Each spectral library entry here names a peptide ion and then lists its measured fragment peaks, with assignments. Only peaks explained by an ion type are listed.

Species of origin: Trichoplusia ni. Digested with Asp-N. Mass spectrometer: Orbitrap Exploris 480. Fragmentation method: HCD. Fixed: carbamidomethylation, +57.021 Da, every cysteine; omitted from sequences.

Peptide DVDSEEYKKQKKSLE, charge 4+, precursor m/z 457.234
130.050  157 "y1-H2O", 136.076  68 "Imm-Y", 148.061  149 "y1", 173.129  27 "int SL-CO", 175.072  233 "int DS-CO",
185.056  48 "int DS-H2O", 187.108  999 "a2", 189.088  58 "int SE-CO", 201.124  96 "int SL", 203.066  114 "int DS",
215.103  77 "b2", 217.082  57 "int SE", 257.198  22 "int KK", 259.092  16 "int EE", 292.166  37 "int YK",
346.126  20 "int SEE", 430.765  24 "y7++", 476.272  44 "y4", 494.812  54 "y8++", 499.604  67 "y12+++",
499.938  80 "y12+++ isotope", 537.946  169 "y13+++", 567.339  23 "y9-H2O++", 576.344  139 "y9++", 604.366  51 "y5",
631.859  126 "y10-H2O++", 640.866  151 "y10++", 696.380  87 "y11-H2O++", 705.386  163 "y11++", 748.903  70 "y12++",
806.414  36 "y13++", 860.523  58 "y7"
Chance of being right: 99%

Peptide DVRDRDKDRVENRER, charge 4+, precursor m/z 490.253
157.109  19 "y1-H2O", 175.119  172 "y1", 187.108  31 "a2", 287.657  97 "y4++", 321.669  33 "b5++",
371.203  20 "b3", 379.183  44 "b6++", 401.218  95 "y9+++", 461.497  325 "y14++++", 461.747  302 "y14++++ isotope",
485.750  488 "precursor-H2O++++", 485.998  999 "precursor-NH3++++", 486.249  847 "precursor-NH3++++ isotope", 500.745  30 "b8++", 529.936  12 "y12+++",
592.318  14 "y9-H2O++", 595.300  53 "b14+++", 601.316  32 "y9++", 650.330  17 "y10-NH3++", 684.342  29 "b11-NH3++"
Chance of being right: 99%

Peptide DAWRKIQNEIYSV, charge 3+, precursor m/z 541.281
136.076  999 "Imm-Y", 159.077  235 "a2", 159.092  346 "Imm-W", 187.072  125 "b2", 187.108  149 "y2-H2O",
205.118  808 "y2", 216.098  56 "int NE-CO", 223.107  107 "int YS-CO", 226.082  132 "int NE-H2O", 243.109  92 "int QN",
244.093  151 "int NE", 251.103  79 "int YS", 372.152  87 "int QNE", 373.150  55 "b3", 498.257  56 "b8-NH3++",
529.251  100 "b4", 535.282  86 "precursor-H2O+++", 562.287  143 "b9-H2O++", 562.780  186 "b9-NH3++", 571.292  330 "b9++",
619.324  101 "b10-NH3++", 627.835  154 "b10++", 657.350  85 "b5", 770.436  81 "b6", 898.492  97 "b7",
1141.581  106 "b9"
Chance of being right: 99%

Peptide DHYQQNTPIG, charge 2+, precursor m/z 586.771
136.076  74 "Imm-Y", 181.097  125 "int TP-H2O", 183.149  999 "int PI-CO", 189.124  140 "y2", 198.088  60 "int NT-H2O",
199.108  53 "int TP", 211.144  562 "int PI", 216.098  61 "int NT", 225.098  92 "a2", 235.083  52 "b2-H2O",
243.108  28 "int QN", 253.093  574 "b2", 257.125  27 "int QQ", 286.176  946 "y3", 292.130  75 "int YQ",
294.183  29 "int TPI-H2O", 312.193  28 "int TPI", 336.641  25 "b5++", 385.150  39 "b6-NH3++", 387.225  67 "y4",
393.663  85 "b6++", 398.147  50 "b3-H2O", 416.156  430 "b3", 420.188  64 "int YQQ", 435.181  480 "b7-H2O++",
444.186  329 "b7++", 483.258  26 "y5-H2O", 483.708  27 "b8-H2O++", 484.198  42 "b8-NH3++", 516.219  53 "a4",
526.204  48 "b4-H2O", 544.215  403 "b4", 644.279  47 "a5", 654.269  25 "b5-H2O", 672.274  391 "b5",
758.323  40 "a6", 768.302  28 "b6-H2O", 769.294  85 "b6-NH3", 786.318  408 "b6", 859.371  70 "a7",
869.354  554 "b7-H2O", 887.364  411 "b7"
Chance of being right: 99%

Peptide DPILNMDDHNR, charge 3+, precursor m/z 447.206
175.120  382 "y1", 185.092  999 "a2", 213.087  433 "b2", 228.135  328 "int LN", 289.160  383 "y2",
426.222  456 "y3", 451.183  938 "y7++", 499.212  322 "y8-NH3++", 507.725  454 "y8++", 541.248  563 "y4",
656.279  786 "y5", 901.359  832 "y7"
Chance of being right: 99%